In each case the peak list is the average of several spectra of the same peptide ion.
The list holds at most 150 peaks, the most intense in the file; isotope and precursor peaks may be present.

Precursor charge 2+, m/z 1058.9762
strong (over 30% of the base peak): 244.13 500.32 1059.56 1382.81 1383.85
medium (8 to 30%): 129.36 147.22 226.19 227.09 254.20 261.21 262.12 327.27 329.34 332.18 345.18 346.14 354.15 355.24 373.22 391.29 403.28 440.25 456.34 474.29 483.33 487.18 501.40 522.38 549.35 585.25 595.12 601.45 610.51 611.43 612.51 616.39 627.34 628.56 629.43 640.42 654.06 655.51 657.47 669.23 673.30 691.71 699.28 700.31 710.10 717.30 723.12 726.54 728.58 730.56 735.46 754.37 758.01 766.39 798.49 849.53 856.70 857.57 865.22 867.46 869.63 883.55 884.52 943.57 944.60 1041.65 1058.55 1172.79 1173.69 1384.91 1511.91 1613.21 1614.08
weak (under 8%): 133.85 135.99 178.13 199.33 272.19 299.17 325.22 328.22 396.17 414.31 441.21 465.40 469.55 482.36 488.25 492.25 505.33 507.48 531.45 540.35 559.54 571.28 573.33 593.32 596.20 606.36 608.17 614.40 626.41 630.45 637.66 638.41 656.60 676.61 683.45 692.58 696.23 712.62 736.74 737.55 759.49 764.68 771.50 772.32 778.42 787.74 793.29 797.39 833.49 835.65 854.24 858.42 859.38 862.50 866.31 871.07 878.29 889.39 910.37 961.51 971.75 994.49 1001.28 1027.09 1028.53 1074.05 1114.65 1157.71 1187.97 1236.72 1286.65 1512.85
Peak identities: 500.32 = y_5, 1382.81 = y_14, 1383.85 = y_14 iso1, 244.13 = b_2, 345.18 = b_3, 629.43 = y_6, 611.43 = y_6-H2O, 735.46 = b_6, 501.40 = y_5 iso1, 943.57 = y_10, 1172.79 = y_12, 327.27 = b_3-H2O, 717.30 = b_6-H2O, 856.70 = y_9, 728.58 = y_7, 403.28 = y_4, 261.21 = y_2, 487.18 = b_4-H2O, 226.19 = b_2-H2O, 944.60 = y_10 iso1, 612.51 = y_6-H2O iso1, 1511.91 = y_15, 147.22 = y_1, 857.57 = y_9 iso1, 1041.65 = b_9-H2O or y_11-NH3, 332.18 = y_3, 1173.69 = y_12 iso1, 483.33 = y_5-NH3, 482.36 = y_5-H2O, 505.33 = b_4, 606.36 = b_5, 630.45 = y_6 iso1, 1512.85 = y_15 iso1
ID: NETC[Carbamidomethyl]TEPLNDSGAVEPAANK (99%)
PTMs: carbamidomethylation on C4
Formula: C85H137N25O36S
Theoretical neutral mass: 2115.9379 Da
Backbone bonds with an ion: 15 of 19
Residues whose order the peaks leave open: N1-E2, P7-L8, N9-D10, G12-A13

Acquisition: Origin (species): Zea mays. Fragmentation | HCD. Fragments were measured at unit resolution, so match them within 0.5 m/z.